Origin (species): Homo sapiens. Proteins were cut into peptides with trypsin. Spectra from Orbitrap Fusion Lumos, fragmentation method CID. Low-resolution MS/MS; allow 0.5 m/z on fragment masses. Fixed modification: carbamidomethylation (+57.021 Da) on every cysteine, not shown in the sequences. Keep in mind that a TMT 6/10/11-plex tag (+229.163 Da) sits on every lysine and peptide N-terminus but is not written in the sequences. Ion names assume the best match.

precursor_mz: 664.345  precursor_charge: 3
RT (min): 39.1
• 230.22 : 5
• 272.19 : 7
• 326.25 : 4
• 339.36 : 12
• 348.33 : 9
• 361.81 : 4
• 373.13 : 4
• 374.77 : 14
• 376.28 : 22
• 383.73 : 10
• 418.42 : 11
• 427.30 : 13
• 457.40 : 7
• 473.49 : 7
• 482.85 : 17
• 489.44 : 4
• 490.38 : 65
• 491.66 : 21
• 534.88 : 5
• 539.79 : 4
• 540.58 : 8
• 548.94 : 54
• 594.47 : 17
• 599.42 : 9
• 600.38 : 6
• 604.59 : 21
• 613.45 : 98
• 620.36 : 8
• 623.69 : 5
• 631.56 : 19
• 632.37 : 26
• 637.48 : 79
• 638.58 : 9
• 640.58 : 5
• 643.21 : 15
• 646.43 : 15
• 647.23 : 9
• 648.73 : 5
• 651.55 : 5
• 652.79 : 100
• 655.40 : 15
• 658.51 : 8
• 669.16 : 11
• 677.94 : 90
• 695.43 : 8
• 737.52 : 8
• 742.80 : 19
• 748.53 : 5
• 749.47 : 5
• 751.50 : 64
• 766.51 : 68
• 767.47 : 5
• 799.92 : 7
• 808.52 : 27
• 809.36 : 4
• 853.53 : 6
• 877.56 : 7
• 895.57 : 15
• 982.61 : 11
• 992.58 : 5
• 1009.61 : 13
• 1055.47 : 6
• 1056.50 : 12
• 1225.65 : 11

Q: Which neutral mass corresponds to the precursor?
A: 1990.013 Da; that is (m/z − 1.00728) times 3.

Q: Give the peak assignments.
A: 376.28: y(1)+, 490.38: y(2)+, 637.48: y(3)+, 895.57: y(5)+, 1009.61: y(6)+, 457.40: b(2)+, 594.47: b(3)+, 695.43: b(4)+, 348.33: b(4)++, 853.53: b(6)+, 427.30: b(6)++, 982.61: b(7)+, 491.66: b(7)++, 548.94: b(8)++, 677.94: b(10)++, 751.50: b(11)++, 808.52: b(12)++, 620.36: y(3)-NH3+, 877.56: y(5)-H2O+, 992.58: y(6)-NH3+, 418.42: b(6)-H2O++, 482.85: b(7)-H2O++, 383.73: b(5)++ or y(4)++, 604.59: b(9)-H2O++ or y(8)-H2O++, 613.45: y(8)++ or b(9)++, 766.51: y(4)+ or b(5)+, 1225.65: y(8)+ or b(9)+, 658.51: precursor-H2O+++, 638.58: y(3)+ iso1

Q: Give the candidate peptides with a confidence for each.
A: {"INHTASENEEFNK": "confident, 99%"}

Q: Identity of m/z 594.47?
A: m/z 594.47 is due to b(3)+, that is, the first 3 residues (INH), charge 1+.

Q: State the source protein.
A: Sentrin-specific protease 6 (SENP6, Q9GZR1), residues 864 to 876.